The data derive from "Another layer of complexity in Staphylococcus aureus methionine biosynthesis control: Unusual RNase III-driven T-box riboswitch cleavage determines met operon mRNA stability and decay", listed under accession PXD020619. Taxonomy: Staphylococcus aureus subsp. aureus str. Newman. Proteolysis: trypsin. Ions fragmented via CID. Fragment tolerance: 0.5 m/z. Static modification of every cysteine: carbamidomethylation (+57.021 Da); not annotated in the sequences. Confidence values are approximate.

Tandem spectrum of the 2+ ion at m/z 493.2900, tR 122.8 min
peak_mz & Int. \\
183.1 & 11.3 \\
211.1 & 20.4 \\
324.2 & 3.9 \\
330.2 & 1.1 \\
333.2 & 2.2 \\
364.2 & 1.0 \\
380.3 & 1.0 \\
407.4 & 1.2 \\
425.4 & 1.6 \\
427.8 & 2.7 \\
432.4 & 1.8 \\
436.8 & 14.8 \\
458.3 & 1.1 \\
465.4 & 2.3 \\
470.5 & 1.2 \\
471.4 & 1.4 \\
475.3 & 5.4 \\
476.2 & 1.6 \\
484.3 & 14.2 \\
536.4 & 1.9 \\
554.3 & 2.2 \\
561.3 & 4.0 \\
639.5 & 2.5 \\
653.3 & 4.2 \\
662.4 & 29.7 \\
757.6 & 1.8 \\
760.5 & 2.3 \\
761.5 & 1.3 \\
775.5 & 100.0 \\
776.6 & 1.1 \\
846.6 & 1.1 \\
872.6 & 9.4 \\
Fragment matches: y2 +WK = 333.2 | y4 +EV = 561.3 | y5 +T = 662.4 | y6 +L = 775.5 | b2 +(+26)-IA = 211.1 | b3 +L = 324.2 | b5 +TE = 554.3 | b6 +V = 653.3 | a2 = 183.1 | precursor-H2O²⁺ = 484.3 | y6 13C = 776.6
Sequence: (+26)-IALTEVWK
Estimated confidence: very low, 35%